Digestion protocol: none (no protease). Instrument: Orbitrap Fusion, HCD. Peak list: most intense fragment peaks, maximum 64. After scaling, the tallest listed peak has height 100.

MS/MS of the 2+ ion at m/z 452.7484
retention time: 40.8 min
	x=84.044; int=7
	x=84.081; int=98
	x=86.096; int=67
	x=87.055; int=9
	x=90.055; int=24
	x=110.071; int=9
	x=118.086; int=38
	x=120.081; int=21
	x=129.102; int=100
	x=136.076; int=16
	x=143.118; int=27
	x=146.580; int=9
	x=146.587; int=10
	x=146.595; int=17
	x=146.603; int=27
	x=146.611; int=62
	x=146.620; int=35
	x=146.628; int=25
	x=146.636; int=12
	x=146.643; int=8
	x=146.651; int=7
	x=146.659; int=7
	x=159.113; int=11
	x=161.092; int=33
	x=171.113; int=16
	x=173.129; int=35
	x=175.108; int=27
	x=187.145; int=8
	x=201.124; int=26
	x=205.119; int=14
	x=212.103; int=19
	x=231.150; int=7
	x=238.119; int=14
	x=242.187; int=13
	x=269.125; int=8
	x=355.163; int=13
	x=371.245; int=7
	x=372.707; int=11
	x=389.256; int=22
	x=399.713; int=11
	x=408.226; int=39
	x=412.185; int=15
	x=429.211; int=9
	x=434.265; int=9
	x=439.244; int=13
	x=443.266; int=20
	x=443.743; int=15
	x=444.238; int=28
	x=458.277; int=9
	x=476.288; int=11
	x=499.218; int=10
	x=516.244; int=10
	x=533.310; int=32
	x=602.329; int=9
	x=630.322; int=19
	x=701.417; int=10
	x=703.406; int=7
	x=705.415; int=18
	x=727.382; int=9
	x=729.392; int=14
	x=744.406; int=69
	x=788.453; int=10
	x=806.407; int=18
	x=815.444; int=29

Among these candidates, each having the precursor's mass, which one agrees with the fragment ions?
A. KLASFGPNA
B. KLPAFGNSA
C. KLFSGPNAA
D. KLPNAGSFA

C, that is, KLFSGPNAA. Matching b and y ions: 4 for A, 4 for B, 12 for C and 4 for D.

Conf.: 99%
Explained peaks: 90.055 is y1, 161.092 is y2, 429.211 is y5, 516.244 is y6, 242.187 is b2, 389.256 is b3, 476.288 is b4, 533.310 is b5, 744.406 is b7, 372.707 is b7^2+, 815.444 is b8, 408.226 is b8^2+, 355.163 is y4-NH3, 412.185 is y5-NH3, 499.218 is y6-NH3, 371.245 is b3-H2O, 458.277 is b4-H2O, 727.382 is b7-NH3, 399.713 is b8-NH3^2+, 443.743 is prec-H2O^2+, 444.238 is prec-NH3^2+, 269.125 is int(GPN), 84.081 is immonium K-NH3, 86.096 is immonium L/I, 87.055 is immonium N, 120.081 is immonium F